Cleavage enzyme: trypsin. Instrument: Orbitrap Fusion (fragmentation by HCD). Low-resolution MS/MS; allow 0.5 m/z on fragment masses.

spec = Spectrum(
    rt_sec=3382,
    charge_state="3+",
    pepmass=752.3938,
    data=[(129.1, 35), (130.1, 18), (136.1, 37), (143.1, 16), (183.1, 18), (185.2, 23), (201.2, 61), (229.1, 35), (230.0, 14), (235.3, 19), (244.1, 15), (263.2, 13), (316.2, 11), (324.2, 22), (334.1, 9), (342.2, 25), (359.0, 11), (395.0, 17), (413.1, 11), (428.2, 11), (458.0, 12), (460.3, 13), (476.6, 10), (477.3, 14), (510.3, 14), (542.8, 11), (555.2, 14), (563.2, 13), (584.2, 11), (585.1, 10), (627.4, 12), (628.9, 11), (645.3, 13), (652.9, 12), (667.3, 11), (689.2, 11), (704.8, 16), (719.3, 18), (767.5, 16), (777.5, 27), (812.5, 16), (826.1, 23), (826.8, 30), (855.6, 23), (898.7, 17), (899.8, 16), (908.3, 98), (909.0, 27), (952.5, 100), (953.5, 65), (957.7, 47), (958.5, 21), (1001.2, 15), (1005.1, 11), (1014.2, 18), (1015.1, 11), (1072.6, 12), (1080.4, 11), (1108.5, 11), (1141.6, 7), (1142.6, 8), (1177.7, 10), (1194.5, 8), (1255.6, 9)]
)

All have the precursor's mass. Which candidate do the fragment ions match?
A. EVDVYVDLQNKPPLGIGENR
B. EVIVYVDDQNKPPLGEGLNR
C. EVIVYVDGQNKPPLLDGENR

Final answer: B, EVIVYVDDQNKPPLGEGLNR. Matching the b and y ions to the spectrum gives 9 for A, 17 for B and 7 for C.

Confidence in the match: 0.99
Fragment matches: [(952.5, "y9"), (908.3, "y16²⁺"), (953.5, "y9 isotope"), (201.2, "a2"), (957.7, "y17²⁺"), (136.1, "imm(Y)"), (229.1, "b2"), (826.8, "y15²⁺"), (342.2, "b3"), (855.6, "y8"), (324.2, "b3-H2O"), (719.3, "y13²⁺"), (1014.2, "y18²⁺"), (645.3, "y6"), (627.4, "y6-H2O"), (428.2, "y8²⁺"), (1194.5, "y11")]